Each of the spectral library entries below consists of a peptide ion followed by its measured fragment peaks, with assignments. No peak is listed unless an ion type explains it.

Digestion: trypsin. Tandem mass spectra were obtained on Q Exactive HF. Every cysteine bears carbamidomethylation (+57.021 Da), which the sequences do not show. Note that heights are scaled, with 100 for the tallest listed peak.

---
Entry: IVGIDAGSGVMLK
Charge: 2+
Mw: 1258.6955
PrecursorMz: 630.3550
mzs: [129.102, 147.113, 185.165, 213.160, 270.181, 391.237, 547.329, 691.378, 762.416, 877.443, 990.526, 1047.550]
intensities: [26, 11, 76, 34, 46, 13, 8, 16, 24, 46, 9, 100]
ann: ["y1-H2O+", "y1+", "a2+", "b2+", "b3+", "y3+", "y5+", "y7+", "y8+", "y9+", "y10+", "y11+"]
Match confidence: 0.99